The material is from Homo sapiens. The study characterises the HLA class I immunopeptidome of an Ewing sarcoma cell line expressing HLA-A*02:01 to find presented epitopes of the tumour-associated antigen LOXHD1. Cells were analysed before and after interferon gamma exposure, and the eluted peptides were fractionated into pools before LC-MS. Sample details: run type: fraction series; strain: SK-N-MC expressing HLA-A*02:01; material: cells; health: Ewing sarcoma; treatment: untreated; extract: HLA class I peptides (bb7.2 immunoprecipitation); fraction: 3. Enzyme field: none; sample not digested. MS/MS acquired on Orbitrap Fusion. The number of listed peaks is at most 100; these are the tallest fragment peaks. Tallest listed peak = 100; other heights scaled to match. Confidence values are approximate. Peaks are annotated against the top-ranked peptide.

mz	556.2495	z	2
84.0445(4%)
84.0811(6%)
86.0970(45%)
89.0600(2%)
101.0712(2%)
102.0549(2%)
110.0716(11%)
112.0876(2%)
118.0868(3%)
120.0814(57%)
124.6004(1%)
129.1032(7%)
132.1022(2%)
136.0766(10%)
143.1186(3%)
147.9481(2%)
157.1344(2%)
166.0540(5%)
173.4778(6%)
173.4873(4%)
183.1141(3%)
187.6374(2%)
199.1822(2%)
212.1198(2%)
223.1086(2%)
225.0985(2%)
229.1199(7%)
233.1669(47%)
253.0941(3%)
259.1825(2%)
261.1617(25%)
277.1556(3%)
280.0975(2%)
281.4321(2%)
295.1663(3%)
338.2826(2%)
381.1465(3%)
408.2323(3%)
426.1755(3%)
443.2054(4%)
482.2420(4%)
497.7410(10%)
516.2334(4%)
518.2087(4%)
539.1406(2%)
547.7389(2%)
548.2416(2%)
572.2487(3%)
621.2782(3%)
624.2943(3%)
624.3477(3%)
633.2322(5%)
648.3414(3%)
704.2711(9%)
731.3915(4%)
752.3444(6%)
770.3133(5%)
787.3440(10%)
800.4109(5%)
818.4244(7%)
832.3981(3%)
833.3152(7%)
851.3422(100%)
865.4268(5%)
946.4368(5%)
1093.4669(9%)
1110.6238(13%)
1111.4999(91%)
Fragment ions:
* 166.0540 = y1 +M(ox)
* 280.0975 = y2 +N
* 381.1465 = y3 +T
* 518.2087 = y4 +H
* 633.2322 = y5 +D
* 704.2711 = y6 +A
* 851.3422 = y7 +F
* 426.1755 = y7++
* 261.1617 = b2 +FI
* 408.2323 = b3 +F
* 832.3981 = b7
* 946.4368 = b8 +N
* 102.0549 = y1-CH4SO
* 787.3440 = y7-CH4SO
* 233.1669 = a2
* 547.7389 = precursor-NH3++
* 1111.4999 = precursor
* 225.0985 = int DH-CO
* 253.0941 = int DH
* 86.0970 = immonium L/I
* 110.0716 = immonium H
* 120.0814 = immonium F
Match: FIFADHTNM(ox)
Certainty: 99%
Modified residues: oxidation on M9
Chemical formula: C50H70N12O15S
Explained intensity: 70%
Backbone bonds with an ion: 7 of 8
Protein: Protein Niban 1 (NIBAN1, Q9BZQ8)
Protein's organism: Homo sapiens
Observed mass: 1110.484 Da
Order taken from the database: F1-I2